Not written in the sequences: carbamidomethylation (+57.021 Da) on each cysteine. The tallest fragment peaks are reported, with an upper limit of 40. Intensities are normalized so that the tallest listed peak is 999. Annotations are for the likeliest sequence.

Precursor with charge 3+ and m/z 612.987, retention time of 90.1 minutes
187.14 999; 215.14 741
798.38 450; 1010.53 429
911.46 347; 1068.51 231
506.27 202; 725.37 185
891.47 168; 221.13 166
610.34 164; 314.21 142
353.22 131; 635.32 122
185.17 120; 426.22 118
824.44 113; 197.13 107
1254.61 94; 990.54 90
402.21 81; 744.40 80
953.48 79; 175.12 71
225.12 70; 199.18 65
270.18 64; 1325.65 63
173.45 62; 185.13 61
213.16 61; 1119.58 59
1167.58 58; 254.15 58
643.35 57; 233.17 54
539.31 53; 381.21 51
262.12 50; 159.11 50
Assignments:
  187.14 a2+
  197.13 b2-H2O+
  215.14 b2+
  643.35 y6+
  744.40 y7+
  891.47 y8+
  990.54 y9+
  1119.58 y10+
Candidate sequences:
#1 TIIFNEEVFTGRPADK: 90%
Mods: none
Molecular formula: C83H129N21O26
Calculated mass: 1835.9418 Da
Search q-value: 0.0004
Taxon: Fusobacterium nucleatum
Precursor neutral mass: 1835.939 Da
Residues the ladder does not order: T1-I2, I3-E6, G11-K16

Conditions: The analysed material came from Fusobacterium nucleatum subsp. nucleatum ATCC 23726. Sample conditions: strain: ATCC 23726; material: cells; genome: NZ_CP028109.1. Digestion enzyme: trypsin. The instrument was Orbitrap Fusion, and the fragmentation method was HCD.